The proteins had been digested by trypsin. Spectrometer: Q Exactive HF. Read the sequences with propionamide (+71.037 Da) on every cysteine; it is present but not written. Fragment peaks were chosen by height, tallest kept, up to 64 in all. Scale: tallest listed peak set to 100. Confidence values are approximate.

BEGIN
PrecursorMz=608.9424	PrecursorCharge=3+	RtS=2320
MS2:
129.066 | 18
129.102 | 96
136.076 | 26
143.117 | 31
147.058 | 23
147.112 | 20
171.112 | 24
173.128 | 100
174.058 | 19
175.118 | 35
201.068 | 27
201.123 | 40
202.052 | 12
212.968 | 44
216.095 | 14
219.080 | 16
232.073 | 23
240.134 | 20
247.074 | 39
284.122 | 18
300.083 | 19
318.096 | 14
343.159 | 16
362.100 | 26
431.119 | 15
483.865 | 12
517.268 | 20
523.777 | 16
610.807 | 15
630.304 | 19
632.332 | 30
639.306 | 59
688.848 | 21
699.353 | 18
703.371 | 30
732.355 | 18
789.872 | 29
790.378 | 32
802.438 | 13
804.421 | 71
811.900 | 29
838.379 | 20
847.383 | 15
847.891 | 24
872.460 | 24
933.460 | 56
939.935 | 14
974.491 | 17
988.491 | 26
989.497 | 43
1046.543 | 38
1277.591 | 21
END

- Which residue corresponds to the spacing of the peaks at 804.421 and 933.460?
  Difference 129.039, in line with glutamate (E) (residue mass 129.043).

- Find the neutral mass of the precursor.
  Neutral mass = 3 × (m/z − 1.00728) = 1823.805 Da.

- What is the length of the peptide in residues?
  Residue count: 16.

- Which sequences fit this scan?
  - MDDSVGCLETAEEAKR, 99%

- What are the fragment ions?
  175.118 = y1, 632.332 = y5, 703.371 = y6, 804.421 = y7, 933.460 = y8, 1046.543 = y9, 523.777 = y9++, 610.807 = y10++, 1277.591 = y11, 639.306 = y11++, 688.848 = y12++, 732.355 = y13++, 789.872 = y14++, 847.383 = y15++, 247.074 = b2, 362.100 = b3, 630.304 = y11-H2O++, 838.379 = y15-H2O++, 431.119 = b4-H2O, 219.080 = a2, 232.073 = internal-GC, 790.378 = y14++ isotope, 847.891 = y15++ isotope

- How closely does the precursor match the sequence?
  Expected m/z 608.9416; deviation +1.3 ppm.

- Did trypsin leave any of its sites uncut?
  1 found, after K15.